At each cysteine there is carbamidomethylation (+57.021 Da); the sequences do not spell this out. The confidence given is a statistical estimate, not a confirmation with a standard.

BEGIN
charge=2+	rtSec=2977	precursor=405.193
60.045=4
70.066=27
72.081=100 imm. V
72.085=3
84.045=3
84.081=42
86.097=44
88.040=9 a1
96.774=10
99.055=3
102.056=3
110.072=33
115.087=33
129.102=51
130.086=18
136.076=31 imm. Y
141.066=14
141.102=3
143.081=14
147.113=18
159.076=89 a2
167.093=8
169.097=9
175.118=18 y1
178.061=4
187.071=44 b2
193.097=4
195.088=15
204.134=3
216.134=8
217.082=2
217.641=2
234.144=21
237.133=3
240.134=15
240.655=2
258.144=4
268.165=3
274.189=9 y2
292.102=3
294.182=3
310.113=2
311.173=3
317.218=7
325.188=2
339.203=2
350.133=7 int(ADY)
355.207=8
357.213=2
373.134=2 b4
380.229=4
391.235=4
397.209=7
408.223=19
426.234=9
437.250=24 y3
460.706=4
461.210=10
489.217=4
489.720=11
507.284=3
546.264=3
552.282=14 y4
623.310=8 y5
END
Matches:
1. DAADYVR (99%)
Modifications: none | Molecular formula: C34H52N10O13 | Share of listed intensity explained: 40% | Bonds covered: 5 of 6 | Species: Escherichia coli

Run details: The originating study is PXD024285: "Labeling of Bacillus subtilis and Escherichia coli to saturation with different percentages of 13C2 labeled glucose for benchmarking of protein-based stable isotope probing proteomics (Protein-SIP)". The study's record names Escherichia coli and Bacillus subtilis subsp. subtilis 6051-HGW. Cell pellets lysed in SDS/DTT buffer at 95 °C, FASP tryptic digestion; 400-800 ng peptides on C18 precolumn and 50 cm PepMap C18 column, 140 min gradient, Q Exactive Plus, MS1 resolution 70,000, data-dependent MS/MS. Sample details: strain: K12; material: cells; medium: M9 minimal medium with glucose; treatment: glucose-2-13C labeling; dose: 0% 13C2 glucose (natural abundance). Enzyme: trypsin. For these measurements the instrument was Q Exactive Plus and fragmentation was done by HCD.